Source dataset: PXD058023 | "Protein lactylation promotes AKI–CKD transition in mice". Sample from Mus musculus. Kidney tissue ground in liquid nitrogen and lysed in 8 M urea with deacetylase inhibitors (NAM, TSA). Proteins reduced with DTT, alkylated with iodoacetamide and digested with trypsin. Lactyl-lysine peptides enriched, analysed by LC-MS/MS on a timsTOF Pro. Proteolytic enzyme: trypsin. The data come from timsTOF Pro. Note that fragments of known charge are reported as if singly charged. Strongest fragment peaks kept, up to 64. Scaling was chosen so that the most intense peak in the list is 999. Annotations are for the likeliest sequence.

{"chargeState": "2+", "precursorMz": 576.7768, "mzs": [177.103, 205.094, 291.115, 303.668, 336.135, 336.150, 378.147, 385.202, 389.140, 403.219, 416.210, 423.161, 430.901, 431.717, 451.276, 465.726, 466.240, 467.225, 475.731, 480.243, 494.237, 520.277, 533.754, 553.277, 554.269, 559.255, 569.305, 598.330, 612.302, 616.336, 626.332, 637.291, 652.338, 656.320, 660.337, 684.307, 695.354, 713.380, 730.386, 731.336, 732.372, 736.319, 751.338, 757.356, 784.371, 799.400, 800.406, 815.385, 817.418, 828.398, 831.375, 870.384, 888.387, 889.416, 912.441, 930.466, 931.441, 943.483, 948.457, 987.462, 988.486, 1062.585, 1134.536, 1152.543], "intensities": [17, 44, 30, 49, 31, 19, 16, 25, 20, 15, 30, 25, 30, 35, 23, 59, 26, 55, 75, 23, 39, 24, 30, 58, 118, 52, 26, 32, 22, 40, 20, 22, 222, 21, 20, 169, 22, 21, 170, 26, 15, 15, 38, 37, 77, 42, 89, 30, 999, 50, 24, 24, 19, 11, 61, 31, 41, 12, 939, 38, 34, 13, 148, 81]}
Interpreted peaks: 616.336: y4, 730.386: y5, 817.418: y6, 948.457: y7, 205.094: b2, 336.135: b3, 423.161: b4, 751.338: b6, 888.387: b7, 987.462: b8, 494.237: b8(2+), 598.330: y4-H2O, 799.400: y6-H2O, 800.406: y6-NH3, 931.441: y7-NH3, 465.726: y7-H2O(2+), 870.384: b7-H2O, 177.103: a2, 1152.543: prec, 416.210: internal SNK(hib), 466.240: internal NK(hib)H
Sequences that fit:
1. GFMSNK(hib)HVF	90%
PTMs: hydroxyisobutyrylation on K6
Formula: C53H77N13O14S
Mass error: -3.7 ppm
From protein: Dynamin-2 (Dnm2, P39054)
Residues: 578-586